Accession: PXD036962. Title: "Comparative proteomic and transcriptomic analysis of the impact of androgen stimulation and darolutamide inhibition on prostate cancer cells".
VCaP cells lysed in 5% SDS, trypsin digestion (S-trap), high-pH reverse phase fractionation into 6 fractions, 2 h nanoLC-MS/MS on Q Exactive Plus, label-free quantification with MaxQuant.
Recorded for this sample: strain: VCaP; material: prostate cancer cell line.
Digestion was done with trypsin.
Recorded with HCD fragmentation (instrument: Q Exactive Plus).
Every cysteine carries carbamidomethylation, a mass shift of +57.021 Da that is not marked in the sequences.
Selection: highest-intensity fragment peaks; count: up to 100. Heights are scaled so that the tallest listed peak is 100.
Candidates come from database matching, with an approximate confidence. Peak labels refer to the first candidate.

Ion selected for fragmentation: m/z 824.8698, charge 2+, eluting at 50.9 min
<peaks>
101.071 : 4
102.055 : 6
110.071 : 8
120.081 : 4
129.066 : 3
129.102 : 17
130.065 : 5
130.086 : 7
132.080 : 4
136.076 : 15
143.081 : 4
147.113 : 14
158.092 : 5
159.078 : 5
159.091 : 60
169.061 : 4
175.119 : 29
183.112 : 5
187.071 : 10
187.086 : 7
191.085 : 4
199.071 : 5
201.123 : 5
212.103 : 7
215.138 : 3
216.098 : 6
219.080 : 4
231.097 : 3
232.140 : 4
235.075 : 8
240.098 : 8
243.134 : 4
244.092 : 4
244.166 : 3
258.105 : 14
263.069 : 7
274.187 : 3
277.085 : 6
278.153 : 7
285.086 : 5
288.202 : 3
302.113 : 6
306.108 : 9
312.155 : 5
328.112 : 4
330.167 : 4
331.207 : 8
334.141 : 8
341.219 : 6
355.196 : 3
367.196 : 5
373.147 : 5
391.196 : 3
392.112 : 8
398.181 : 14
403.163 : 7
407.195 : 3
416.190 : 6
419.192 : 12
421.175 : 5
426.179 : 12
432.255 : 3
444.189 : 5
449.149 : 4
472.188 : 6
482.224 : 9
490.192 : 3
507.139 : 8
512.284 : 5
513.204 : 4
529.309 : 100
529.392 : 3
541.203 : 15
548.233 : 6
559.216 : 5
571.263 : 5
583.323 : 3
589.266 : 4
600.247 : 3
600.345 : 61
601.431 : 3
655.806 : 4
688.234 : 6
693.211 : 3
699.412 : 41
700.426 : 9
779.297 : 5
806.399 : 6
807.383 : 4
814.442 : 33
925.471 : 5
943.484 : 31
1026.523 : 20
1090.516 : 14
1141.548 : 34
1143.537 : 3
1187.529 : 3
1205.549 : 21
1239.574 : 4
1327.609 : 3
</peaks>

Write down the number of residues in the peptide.
Residues: 15.

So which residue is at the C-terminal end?
Arginine (R)

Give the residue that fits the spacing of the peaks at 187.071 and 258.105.
The two peaks differ by 71.034; this matches alanine (A), residue mass 71.037.

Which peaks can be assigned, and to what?
529.309 y5
600.345 y6
159.091 immonium W
699.412 y7
1141.548 y11-CH4SO
814.442 y8
943.484 y9
175.119 y1
1205.549 y11
1026.523 y10-CH4SO
541.203 b5-H2O
1090.516 y10
258.105 b3
426.179 b4-H2O
187.071 b2
392.112 int. DM[Oxidation]E
240.098 b3-H2O
235.075 int. DM[Oxidation]-CO
331.207 y3
507.139 int. DM[Oxidation]ED
263.069 int. DM[Oxidation]
688.234 b6-H2O
302.113 int. WD
102.055 a1
416.190 a4
277.085 int. M[Oxidation]E
925.471 y9-H2O
373.147 int. AWD
512.284 y5-NH3
559.216 b5
444.189 b4
159.078 a2
158.092 y1-NH3
169.061 b2-H2O
101.071 int. GA-CO
449.149 int. WDM[Oxidation]
355.196 int. PTGV
432.255 y4
274.187 y2
1187.529 y11-H2O
129.066 int. GA
583.323 y6-NH3

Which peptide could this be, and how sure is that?
EGAWDM[Oxidation]EDVAPTGVR (0.99)

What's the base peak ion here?
Peak at m/z 529.309, assigned y5: the last 5 residues (PTGVR), charge 1+.

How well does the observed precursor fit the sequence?
The mass error is +3.1 ppm, as the calculated m/z is 824.8672.